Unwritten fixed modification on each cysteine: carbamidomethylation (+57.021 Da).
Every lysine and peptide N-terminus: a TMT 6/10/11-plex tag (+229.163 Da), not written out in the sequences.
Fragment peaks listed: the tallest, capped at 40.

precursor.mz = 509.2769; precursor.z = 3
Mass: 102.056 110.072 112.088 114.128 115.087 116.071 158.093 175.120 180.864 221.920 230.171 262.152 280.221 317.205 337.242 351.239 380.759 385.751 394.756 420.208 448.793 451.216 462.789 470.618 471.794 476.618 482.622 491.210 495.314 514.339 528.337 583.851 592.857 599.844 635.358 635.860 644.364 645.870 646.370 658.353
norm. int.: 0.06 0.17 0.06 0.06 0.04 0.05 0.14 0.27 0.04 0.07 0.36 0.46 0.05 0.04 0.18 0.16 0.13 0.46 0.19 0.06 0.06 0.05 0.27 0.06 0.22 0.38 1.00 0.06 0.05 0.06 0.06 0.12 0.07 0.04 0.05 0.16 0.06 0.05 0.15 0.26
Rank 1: KGGS(ph)PGLESR, probability 99%
Modifications: phosphorylation on S4 | Error: +1.4 ppm | Matched intensity: 48% | Bonds covered: 4 of 9 | Species: Mus musculus | Observed mass: 1524.809 Da | Stretches of unproven order: K1-G3, P5-E8
Assigned peaks:
ion	m/z
y1+	175.120
y2+	262.152
y6+	658.353
b3++	351.239
y1-NH3+	158.093
b4-H3PO4++	385.751
b6-H3PO4++	462.789
b8-H3PO4++	583.851
precursor-H3PO4+++	476.618
imm(E)	102.056
imm(R-NH3)	112.088
cleaved tag	230.171

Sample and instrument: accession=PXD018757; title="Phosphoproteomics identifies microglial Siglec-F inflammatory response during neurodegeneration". Taxon: Mus musculus. The sample: method: TMT labelled, phosphopeptide enrichment, LC-MS/MS. Cleaved with trypsin. These are HCD spectra.